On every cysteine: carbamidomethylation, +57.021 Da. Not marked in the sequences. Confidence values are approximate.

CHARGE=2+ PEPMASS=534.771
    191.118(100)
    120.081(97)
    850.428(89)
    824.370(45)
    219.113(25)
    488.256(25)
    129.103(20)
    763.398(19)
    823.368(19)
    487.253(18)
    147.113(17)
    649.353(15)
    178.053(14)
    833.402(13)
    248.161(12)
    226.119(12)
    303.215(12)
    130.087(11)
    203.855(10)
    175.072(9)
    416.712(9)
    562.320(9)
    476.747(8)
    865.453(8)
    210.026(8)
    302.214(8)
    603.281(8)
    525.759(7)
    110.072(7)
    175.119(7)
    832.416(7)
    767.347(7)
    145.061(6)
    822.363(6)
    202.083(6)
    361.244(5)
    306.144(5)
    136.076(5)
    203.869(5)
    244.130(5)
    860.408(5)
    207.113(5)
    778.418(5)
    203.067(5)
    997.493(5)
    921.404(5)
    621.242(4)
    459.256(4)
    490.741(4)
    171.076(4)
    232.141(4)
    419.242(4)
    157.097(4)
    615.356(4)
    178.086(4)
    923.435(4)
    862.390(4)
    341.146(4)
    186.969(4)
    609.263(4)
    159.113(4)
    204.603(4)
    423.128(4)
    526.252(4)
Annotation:
mz,ion
147.113,y1 +K
248.161,y2 +T
361.244,y3 +L
562.320,y5 +SN
649.353,y6 +S
763.398,y7 +N
850.428,y8 +S
997.493,y9 +F
219.113,b2 +AF
306.144,b3 +S
129.103,y1-H2O
130.087,y1-NH3
832.416,y8-H2O
833.402,y8-NH3
416.712,y8-H2O^2
490.741,y9-NH3^2
191.118,a2
525.759,parent-H2O^2
526.252,parent-NH3^2
175.072,int SS
202.083,int SN
120.081,immonium F
Best hit: AFSNSSNLTK (very high, 99%)
Theoretical neutral mass: 1067.5247 Da
Cleavages seen: 8 of 9
From protein: Zinc finger and SCAN domain-containing protein 21 (ZSCAN21, Q9Y5A6)
Location: 285-294
Observed mass: 1067.527 Da
Residues the ladder does not order: S6-N7

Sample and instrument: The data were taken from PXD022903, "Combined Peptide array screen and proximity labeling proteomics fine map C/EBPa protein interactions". The sample was prepared from Homo sapiens. Experimental condition: strain: NB4; material: cells; extract: neutravidin pulldown of biotinylated proteins; method: BioID, label-free DDA, Q Exactive HF-X. The proteins were cleaved with trypsin. Fragment ions were generated by HCD.